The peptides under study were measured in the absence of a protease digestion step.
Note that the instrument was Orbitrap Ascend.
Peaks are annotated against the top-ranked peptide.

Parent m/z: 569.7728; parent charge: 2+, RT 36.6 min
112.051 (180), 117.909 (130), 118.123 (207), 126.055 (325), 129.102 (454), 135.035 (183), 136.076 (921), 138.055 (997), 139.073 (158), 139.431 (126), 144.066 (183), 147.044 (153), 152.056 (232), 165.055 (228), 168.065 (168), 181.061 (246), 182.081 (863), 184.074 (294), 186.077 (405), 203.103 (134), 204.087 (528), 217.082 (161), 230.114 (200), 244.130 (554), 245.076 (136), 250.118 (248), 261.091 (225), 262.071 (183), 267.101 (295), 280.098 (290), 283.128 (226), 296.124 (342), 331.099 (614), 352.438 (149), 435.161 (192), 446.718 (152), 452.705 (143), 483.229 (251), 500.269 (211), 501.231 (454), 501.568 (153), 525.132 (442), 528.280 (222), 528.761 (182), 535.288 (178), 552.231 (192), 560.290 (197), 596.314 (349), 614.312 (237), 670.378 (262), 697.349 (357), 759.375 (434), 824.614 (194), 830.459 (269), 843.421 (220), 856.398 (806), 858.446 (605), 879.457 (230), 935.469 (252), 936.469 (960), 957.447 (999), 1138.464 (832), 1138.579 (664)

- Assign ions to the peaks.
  {"136.076": "Y immonium", "182.081": "y1", "217.082": "a2", "245.076": "b2", "296.124": "y2", "501.231": "b4", "614.312": "b5", "697.349": "b6-H2O", "843.421": "b7"}

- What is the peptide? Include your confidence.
  #1 DEKQITQNY 99%

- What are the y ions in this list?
  y1 and y2.